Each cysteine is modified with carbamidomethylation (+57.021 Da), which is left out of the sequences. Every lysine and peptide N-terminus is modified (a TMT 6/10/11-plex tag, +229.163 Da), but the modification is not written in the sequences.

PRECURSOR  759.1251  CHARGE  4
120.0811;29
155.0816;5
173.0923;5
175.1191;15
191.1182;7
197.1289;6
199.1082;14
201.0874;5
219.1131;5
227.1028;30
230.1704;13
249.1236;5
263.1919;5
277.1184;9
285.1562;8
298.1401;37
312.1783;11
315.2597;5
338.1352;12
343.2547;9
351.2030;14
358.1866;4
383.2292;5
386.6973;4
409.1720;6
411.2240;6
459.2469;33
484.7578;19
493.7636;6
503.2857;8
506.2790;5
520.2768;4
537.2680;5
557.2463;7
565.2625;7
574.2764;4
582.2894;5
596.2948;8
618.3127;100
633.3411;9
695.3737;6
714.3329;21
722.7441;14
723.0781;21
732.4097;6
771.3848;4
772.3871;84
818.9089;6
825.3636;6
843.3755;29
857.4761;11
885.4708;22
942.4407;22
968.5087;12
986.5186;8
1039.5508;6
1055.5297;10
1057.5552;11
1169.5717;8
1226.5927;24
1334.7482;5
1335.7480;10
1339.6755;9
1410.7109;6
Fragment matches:
- b3, 618.31
- b5, 772.39
- int. PEA, 298.14
- y3, 459.25
- int. EP, 227.10
- imm. F, 120.08
- y7-CH4SO, 843.38
- y11-CH4SO, 1226.59
- y8-CH4SO, 942.44
- b6, 885.47
- y6-CH4SO, 714.33
- y1, 175.12
- int. EP-CO, 199.11
- intact tag, 230.17
- b7-H2O, 968.51
- a6, 857.48
- y2, 312.18
- b8, 1057.56
- y9-CH4SO, 1055.53
- int. FE, 277.12
- b1, 343.25
- y12-CH4SO, 1339.68
- b2, 503.29
- b7, 986.52
- y10-CH4SO, 1169.57
- int. LGN, 285.16
- y4-NH3, 557.25
- int. AF-CO, 191.12
- int. PEAL, 411.22
- b8-H2O, 1039.55
- y13-CH4SO, 1410.71
- int. PG, 155.08
- a1, 315.26
- int. TA, 173.09
- int. PEALGN, 582.29
- int. FE-CO, 249.12
- int. AF, 219.11
- int. EA, 201.09
- y4, 574.28
First choice: ICDPGLTAFEPEALGNLVEGM[+15.9949]DFHR - 80%; alternatively ICDPGLTAFEP[+15.9949]EALGNLVEGMDFHR - 5%
Localization is not certain.
Observed mass: 3032.471 Da

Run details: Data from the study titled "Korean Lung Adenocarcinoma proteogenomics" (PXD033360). Material from Homo sapiens was analysed. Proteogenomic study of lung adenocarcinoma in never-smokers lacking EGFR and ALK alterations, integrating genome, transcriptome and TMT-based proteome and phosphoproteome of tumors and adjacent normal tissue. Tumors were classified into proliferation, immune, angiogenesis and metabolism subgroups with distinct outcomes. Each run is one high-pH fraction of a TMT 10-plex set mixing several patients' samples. Proteins were subjected to digestion with trypsin. Spectra were acquired by HCD fragmentation; the instrument was Q Exactive.